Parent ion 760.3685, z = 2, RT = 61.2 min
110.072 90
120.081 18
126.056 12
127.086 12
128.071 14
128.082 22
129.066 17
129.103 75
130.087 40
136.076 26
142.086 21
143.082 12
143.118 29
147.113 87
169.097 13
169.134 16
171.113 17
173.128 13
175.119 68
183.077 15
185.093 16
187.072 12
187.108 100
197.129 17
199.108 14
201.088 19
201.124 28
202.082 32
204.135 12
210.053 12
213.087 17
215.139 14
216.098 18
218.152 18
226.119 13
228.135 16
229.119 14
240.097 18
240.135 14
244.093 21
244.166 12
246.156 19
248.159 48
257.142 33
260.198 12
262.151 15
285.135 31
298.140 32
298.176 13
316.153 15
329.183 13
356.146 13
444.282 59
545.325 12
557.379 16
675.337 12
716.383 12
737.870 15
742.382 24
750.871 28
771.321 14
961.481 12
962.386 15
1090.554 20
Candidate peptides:
#1 GGEK(cm)ETEWTPVTK [75%]
#2 something unlisted [25%]
Peaks accounted for:
147.113: y1
248.159: y2
444.282: y4
545.325: y5
961.481: y8
1090.554: y9
244.093: b3
129.103: y1-H2O
130.087: y1-NH3
771.321: b7-H2O
216.098: a3
298.176: int. TPV

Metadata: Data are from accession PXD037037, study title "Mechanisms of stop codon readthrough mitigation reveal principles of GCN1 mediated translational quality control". Species listed for the study: Caenorhabditis elegans and Homo sapiens. Proteolysis: trypsin. The peptide ions were fragmented by HCD; the mass spectrometer was Q Exactive HF.